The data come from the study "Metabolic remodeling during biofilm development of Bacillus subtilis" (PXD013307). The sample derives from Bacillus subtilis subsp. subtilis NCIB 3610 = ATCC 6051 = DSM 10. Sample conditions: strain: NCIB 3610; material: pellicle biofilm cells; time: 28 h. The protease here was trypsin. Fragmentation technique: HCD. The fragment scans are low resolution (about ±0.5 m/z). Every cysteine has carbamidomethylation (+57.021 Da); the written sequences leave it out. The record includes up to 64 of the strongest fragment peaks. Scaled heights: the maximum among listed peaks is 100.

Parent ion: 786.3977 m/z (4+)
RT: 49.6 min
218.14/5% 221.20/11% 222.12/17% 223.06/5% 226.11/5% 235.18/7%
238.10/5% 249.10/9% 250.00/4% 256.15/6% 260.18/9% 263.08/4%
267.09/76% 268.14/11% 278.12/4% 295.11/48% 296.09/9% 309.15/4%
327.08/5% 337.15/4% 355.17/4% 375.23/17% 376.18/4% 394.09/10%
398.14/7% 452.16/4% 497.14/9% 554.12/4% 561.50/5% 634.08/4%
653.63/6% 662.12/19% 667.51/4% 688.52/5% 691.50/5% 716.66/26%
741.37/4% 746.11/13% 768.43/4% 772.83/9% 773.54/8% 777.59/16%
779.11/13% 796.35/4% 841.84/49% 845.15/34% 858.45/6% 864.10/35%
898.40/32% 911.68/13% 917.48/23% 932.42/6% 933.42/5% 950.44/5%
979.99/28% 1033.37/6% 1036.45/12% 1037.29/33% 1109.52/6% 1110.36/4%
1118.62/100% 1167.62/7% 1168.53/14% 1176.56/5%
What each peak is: 375.23 [y3 +TVR] | 716.66 [y13^2] | 772.83 [y14^2 +I] | 841.84 [y15^2 +H] | 898.40 [y16^2 +I] | 979.99 [y17^2 +Y] | 1036.45 [y18^2 +N] | 746.11 [y19^3 +Y] | 779.11 [y20^3 +V] | 845.15 [y22^3 +PT] | 864.10 [y23^3 +G] | 295.11 [b2 +MY] | 394.09 [b3 +V] | 554.12 [b4 +C] | 256.15 [y2-H2O] | 1168.53 [b10-NH3] | 267.09 [a2]
Best candidate: MYVCGPTVYNYIHIGNARPAIVYDTVR (0.99)
Theoretical neutral mass: 3141.5528 Da | Backbone bonds with an ion: 13 of 26 | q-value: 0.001 | Residues whose order the peaks leave open: M1-Y2, P6-T7, G15-D24, T25-R27